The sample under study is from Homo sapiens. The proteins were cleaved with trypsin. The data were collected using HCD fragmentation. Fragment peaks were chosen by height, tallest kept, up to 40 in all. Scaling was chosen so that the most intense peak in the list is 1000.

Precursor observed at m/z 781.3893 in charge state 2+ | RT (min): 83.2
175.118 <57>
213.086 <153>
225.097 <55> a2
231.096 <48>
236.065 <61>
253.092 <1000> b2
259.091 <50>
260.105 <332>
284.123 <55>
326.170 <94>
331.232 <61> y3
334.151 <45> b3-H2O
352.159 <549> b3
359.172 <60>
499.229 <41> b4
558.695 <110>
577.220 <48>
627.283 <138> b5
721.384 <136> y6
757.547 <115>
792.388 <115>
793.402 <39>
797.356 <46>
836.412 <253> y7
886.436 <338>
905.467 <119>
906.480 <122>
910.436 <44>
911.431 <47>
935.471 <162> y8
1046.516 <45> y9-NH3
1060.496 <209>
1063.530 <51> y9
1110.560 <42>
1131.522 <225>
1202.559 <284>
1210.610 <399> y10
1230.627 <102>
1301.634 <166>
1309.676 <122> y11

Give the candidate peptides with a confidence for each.
DHVFQVN[Deamidated]NFEALK
ID confidence: highly likely

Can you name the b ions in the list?
b2, b3, b4 and b5.

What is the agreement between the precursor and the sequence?
We calculate m/z 781.3859, so the error is +4.3 ppm.

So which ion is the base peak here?
The signal at m/z 253.092 corresponds to b2, namely the first 2 residues (DH), charge 1+.

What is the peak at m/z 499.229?
Assignment for m/z 499.229: b4, i.e. the first 4 residues (DHVF), charge 1+.